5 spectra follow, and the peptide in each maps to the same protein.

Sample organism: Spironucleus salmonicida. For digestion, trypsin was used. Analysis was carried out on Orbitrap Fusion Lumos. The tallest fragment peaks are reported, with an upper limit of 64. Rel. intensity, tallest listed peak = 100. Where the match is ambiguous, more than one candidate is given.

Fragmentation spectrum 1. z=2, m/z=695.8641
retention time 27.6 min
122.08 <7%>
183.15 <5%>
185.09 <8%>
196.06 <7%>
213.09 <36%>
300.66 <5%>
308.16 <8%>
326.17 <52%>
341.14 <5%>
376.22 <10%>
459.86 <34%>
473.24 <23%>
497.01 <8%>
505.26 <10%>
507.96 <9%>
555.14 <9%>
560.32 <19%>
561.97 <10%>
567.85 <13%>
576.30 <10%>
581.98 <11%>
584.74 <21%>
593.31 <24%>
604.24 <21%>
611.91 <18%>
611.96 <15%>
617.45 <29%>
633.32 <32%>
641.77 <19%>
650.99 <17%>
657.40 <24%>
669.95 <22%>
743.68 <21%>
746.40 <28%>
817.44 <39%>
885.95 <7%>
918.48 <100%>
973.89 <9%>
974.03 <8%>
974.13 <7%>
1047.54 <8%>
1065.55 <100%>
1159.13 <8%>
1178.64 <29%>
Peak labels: {"376.22": "y3 +TQK", "505.26": "y4 +E", "633.32": "y5 +Q", "746.40": "y6 +I", "817.44": "y7 +A", "918.48": "y8 +T", "1065.55": "y9 +F", "1178.64": "y10 +I", "213.09": "b2 +DP", "326.17": "b3 +I", "473.24": "b4 +F", "1047.54": "y9-H2O", "308.16": "b3-H2O", "185.09": "a2"}
Interpretation: DPIFTAIQETQK, firm, 99%

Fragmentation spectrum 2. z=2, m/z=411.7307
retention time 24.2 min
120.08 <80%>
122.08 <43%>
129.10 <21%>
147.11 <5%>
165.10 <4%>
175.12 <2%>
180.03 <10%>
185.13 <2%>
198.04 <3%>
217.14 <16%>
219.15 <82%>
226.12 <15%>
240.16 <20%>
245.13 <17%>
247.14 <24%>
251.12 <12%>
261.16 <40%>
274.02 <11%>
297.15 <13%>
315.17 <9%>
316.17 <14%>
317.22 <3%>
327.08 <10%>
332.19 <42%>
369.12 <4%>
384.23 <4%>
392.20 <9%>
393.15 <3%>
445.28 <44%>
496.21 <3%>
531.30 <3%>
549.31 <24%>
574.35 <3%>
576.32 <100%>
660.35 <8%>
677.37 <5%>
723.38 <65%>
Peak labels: {"147.11": "y1 +K", "261.16": "y2 +N", "332.19": "y3 +A", "445.28": "y4 +L", "576.32": "y5 +M", "723.38": "y6 +F", "247.14": "b2 +VF", "129.10": "y1-H2O", "315.17": "y3-NH3", "219.15": "a2", "185.13": "internal LA", "217.14": "internal ML-CO", "245.13": "internal ML", "316.17": "internal MLA", "392.20": "internal FML", "120.08": "immonium F"}
Interpretation: VFMLANK, firm, 99%

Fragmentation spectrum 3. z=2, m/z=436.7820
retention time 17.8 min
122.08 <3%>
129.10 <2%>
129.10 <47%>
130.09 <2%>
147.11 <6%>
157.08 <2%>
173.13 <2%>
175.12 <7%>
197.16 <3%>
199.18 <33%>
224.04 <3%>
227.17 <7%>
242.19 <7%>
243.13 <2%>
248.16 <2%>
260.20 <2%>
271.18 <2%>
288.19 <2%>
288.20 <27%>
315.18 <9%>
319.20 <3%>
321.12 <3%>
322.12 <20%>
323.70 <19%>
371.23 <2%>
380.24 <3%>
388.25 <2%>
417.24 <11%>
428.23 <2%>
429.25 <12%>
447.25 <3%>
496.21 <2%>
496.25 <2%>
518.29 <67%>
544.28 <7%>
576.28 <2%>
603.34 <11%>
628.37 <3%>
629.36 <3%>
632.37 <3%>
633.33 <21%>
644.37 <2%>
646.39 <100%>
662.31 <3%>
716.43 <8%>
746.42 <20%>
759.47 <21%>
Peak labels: {"175.12": "y1 +R", "288.20": "y2 +I", "417.24": "y3 +E", "518.29": "y4 +T", "646.39": "y5 +K", "323.70": "y5²⁺", "759.47": "y6 +L", "380.24": "y6²⁺", "227.17": "b2 +LL", "271.18": "y2-NH3", "628.37": "y5-H2O", "629.36": "y5-NH3", "315.18": "y5-NH3²⁺", "371.23": "y6-H2O²⁺", "199.18": "a2", "243.13": "internal EI"}
Interpretation: LLKTEIR, firm, 99%
Probable co-eluting peptide: KLWQATK (2+), giving y1 147.11, b2 242.19, y2 248.16, y3 319.20, y4 447.25, y5 633.33, y6 746.42

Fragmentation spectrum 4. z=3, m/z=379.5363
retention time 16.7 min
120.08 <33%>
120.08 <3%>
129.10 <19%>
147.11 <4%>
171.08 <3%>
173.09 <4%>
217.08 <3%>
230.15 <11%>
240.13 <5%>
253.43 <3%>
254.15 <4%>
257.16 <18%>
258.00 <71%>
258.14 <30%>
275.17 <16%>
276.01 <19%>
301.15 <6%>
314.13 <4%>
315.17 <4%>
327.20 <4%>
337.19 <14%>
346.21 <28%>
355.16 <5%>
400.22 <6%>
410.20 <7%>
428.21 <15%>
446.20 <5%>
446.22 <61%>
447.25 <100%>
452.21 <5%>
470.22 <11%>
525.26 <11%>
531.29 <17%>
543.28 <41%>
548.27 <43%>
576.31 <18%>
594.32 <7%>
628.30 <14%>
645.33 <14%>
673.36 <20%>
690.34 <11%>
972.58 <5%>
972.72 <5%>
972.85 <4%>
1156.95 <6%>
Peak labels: {"147.11": "y1 +K", "275.17": "y2 +Q", "346.21": "y3 +A", "447.25": "y4 +T", "594.32": "y5 +F", "230.15": "b2 +TK", "446.22": "b4 +TD", "543.28": "b5 +P", "690.34": "b6 +F", "129.10": "y1-H2O", "257.16": "y2-H2O", "258.14": "y2-NH3", "576.31": "y5-H2O", "673.36": "y6-H2O", "337.19": "y6-H2O²⁺", "428.21": "b4-H2O", "525.26": "b5-H2O", "173.09": "internal TA", "217.08": "internal TD", "301.15": "internal TAQ", "314.13": "internal TDP", "120.08": "immonium F"}
Interpretation: TKTDPFTAQK, firm, 99%

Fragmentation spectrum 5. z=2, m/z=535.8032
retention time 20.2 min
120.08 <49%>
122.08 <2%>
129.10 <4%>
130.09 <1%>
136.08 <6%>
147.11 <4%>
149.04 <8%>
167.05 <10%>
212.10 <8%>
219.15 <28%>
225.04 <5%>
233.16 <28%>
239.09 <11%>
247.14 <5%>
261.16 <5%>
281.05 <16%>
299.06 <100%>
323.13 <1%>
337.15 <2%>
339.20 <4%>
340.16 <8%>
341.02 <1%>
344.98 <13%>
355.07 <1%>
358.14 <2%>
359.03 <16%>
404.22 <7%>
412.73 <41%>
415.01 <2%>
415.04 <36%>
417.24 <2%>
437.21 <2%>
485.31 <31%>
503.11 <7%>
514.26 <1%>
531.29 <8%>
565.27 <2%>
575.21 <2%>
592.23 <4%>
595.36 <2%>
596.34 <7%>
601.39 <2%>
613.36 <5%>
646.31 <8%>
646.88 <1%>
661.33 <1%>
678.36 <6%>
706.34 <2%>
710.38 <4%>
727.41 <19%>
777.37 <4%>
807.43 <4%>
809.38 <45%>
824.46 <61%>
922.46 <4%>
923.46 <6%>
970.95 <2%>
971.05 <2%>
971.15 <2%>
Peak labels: {"147.11": "y1 +K", "485.31": "y4 +PQL", "613.36": "y5 +Q", "727.41": "y6 +N", "824.46": "y7 +P", "412.73": "y7²⁺", "247.14": "b2 +FV", "129.10": "y1-H2O", "130.09": "y1-NH3", "596.34": "y5-NH3", "710.38": "y6-NH3", "807.43": "y7-NH3", "404.22": "y7-NH3²⁺", "219.15": "a2", "339.20": "internal PQL", "340.16": "internal PNQ", "437.21": "internal PNQP", "565.27": "internal PNQPQ", "678.36": "internal PNQPQL", "120.08": "immonium F"}
Interpretation: FVPNQPQLK, firm, 99%
Probable co-eluting peptide: FLYDNQAAK (2+), giving b2 261.16, y4 417.24, y5 531.29, y6 646.31, y7 809.38, y8 922.46

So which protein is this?
Protein kinase domain-containing protein (SS50377_18364, V6LC62).

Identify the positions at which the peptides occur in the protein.
LLKTEIR (243-249), VFMLANK (385-391), TKTDPFTAQK (948-957), FVPNQPQLK (958-966), DPIFTAIQETQK (1075-1086).

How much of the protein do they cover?
Covered: 45 of 1392 residues = 3%.